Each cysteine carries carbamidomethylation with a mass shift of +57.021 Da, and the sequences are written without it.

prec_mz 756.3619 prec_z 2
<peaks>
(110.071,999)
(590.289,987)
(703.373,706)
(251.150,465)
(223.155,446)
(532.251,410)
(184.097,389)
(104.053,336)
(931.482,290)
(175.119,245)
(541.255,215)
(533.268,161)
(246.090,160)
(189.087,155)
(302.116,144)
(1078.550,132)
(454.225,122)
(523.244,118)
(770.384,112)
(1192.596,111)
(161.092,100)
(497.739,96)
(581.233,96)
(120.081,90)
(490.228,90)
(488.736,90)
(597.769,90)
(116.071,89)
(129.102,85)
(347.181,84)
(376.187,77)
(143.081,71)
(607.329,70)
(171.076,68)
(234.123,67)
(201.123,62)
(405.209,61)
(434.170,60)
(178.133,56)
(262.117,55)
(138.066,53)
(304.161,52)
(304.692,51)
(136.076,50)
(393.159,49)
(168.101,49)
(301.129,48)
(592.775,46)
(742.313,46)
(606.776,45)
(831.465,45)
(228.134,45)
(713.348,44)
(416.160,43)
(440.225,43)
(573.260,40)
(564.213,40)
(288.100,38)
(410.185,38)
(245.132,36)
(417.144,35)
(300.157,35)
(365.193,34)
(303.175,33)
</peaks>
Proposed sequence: STMNFK[Succinyl]IGGATER
Estimated probability: 99%
Modified residues: succinylation on K6 | Formula: C63H102N18O23S | Calculated monoisotopic mass: 1510.7086 Da | Intensity explained: 48% | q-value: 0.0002 | Observed mass: 1510.709 Da
Assigned peaks: y6 at 590.289 | y7 at 703.373 | M immonium at 104.053 | y8 at 931.482 | y1 at 175.119 | y5 at 533.268 | int MN at 246.090 | b2 at 189.087 | b3-H2O at 302.116 | y9 at 1078.550 | y10 at 1192.596 | a2 at 161.092 | b5 at 581.233 | F immonium at 120.081 | b8²⁺ at 490.228 | int FK[Succinyl] at 376.187 | b2-H2O at 171.076 | int NF-CO at 234.123 | y3 at 405.209 | b4 at 434.170 | int NF at 262.117 | y2 at 304.161 | int MNF at 393.159 | int IGG at 228.134 | b4-H2O at 416.160 | y6-NH3 at 573.260 | b5-NH3 at 564.213 | b4-NH3 at 417.144

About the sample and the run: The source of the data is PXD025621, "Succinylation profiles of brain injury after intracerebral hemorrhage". This sample is of Mus musculus origin. Experimental condition: strain: C57BL/6; material: brain tissue; treatment: sham (saline injection); time: 3 days after surgery; extract: succinyllysine-enriched peptides. Peptides were generated by digestion with trypsin. Peptides were fragmented with HCD and the spectra were recorded on Q Exactive HF.